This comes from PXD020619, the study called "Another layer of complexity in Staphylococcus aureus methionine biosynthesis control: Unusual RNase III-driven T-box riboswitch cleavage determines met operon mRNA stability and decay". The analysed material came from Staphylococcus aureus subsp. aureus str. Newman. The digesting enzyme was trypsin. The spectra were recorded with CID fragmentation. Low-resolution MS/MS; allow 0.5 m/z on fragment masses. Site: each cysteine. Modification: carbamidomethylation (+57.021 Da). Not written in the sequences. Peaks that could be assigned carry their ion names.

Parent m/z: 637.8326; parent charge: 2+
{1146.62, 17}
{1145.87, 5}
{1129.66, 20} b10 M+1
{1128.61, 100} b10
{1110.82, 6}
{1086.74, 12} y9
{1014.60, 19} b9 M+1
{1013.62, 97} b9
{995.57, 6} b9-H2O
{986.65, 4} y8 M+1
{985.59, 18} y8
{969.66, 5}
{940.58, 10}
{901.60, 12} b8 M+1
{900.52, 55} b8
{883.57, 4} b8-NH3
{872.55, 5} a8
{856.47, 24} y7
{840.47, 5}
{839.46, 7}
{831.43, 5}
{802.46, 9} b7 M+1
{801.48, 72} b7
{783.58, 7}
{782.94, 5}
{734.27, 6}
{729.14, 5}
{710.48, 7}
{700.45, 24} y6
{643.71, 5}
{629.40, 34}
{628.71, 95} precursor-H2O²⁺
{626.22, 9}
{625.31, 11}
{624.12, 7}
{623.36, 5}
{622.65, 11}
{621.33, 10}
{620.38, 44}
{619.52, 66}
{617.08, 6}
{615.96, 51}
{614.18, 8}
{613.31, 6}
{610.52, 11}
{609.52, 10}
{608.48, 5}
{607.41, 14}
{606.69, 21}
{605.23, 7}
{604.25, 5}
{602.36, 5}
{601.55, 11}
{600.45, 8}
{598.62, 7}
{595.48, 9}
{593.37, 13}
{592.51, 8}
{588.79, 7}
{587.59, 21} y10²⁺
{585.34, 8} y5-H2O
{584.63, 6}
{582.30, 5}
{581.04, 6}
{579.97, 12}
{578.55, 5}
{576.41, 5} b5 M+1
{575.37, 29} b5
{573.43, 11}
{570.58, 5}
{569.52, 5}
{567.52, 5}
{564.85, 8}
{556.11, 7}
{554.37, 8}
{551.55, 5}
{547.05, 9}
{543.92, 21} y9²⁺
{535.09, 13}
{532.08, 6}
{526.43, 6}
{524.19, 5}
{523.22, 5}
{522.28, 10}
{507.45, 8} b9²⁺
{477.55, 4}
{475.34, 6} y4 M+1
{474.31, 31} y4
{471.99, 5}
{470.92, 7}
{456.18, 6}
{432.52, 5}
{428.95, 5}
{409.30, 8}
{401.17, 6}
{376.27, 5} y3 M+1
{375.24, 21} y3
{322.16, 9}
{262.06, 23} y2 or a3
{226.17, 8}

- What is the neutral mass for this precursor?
  Taking the proton mass 1.00728 off the m/z and then multiplying by 2 gives 1273.651 Da.

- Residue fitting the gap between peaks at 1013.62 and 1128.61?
  The gap amounts to 114.99; the matching residue is aspartate (D) at residue mass 115.03.

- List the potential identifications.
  {"TSTERPEVLDK": "high, 99%"}

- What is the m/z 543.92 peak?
  It is y9²⁺ at m/z 543.92: the last 9 residues (TERPEVLDK), charge 2+.